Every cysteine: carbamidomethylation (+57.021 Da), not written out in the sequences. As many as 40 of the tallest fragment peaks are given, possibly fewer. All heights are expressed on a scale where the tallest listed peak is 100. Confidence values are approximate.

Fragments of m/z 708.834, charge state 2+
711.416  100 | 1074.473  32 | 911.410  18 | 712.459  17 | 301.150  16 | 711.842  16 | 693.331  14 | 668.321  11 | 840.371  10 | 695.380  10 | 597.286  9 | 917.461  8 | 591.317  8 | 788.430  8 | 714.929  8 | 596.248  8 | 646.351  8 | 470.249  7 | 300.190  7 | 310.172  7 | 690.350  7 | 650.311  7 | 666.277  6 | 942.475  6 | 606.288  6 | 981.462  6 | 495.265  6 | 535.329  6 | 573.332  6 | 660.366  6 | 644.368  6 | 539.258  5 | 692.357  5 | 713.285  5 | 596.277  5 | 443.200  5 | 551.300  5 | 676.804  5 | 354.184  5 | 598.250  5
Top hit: GVSVYADGSFEGTK
Reliability: 0.90
Also possible: none
Mods: none
Elemental formula: C62H93N15O23
Calculated mass: 1415.6569 Da
Backbone bonds with an ion: 4 of 13
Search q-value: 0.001
Fragment matches:
* 668.321 = y6
* 840.371 = y8 +DG
* 911.410 = y9 +A
* 1074.473 = y10 +Y
* 650.311 = y6-H2O

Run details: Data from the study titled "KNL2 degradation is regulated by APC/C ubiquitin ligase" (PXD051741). Material from Arabidopsis thaliana was analysed. The sample: extract: IgG bead affinity purification, in-gel tryptic digest. The proteins had been digested by trypsin. Instrument used: maXis.